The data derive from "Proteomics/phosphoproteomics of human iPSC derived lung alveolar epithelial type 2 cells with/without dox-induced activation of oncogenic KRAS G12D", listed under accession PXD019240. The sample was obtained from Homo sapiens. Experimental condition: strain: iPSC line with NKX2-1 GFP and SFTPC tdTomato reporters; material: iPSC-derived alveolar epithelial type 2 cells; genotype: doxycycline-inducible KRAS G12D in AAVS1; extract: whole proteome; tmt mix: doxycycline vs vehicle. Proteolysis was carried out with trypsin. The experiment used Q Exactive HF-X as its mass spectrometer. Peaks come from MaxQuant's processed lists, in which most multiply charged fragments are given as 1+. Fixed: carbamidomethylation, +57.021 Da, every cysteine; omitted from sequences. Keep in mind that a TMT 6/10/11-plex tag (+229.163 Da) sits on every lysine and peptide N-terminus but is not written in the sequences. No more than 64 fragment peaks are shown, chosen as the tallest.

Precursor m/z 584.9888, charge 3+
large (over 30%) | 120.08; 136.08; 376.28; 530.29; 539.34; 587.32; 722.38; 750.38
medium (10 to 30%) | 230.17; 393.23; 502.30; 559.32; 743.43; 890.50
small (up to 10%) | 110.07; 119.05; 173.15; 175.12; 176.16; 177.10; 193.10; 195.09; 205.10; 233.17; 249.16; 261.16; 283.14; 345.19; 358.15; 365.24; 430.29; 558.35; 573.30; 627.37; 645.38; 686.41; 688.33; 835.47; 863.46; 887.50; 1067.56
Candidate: YHGYIFGFYK
Estimated confidence: 99%
PTMs: only the fixed ones
Formula: C83[13C]8H123N15[15N]2O18
Monoisotopic mass: 1751.9441 Da
Precursor error: +0.3 ppm
Intensity explained: 95%
Bond coverage: 9 of 9
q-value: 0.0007
Species: Homo sapiens
Neutral mass: 1751.945 Da
Order not fixed by the main ion series: none
Peak assignments: [(110.07, "imm. H"), (120.08, "imm. F"), (136.08, "imm. Y"), (177.10, "int FG-CO"), (195.09, "int HG"), (205.10, "int FG"), (230.17, "cleaved tag"), (233.17, "int IF-CO"), (261.16, "int IF"), (358.15, "int HGY"), (365.24, "a1"), (376.28, "y1"), (393.23, "b1"), (502.30, "y6++"), (530.29, "b2"), (539.34, "y2"), (559.32, "a3"), (587.32, "b3"), (686.41, "y3"), (722.38, "a4"), (743.43, "y4"), (750.38, "b4"), (835.47, "a5"), (863.46, "b5"), (890.50, "y5"), (1067.56, "b7")]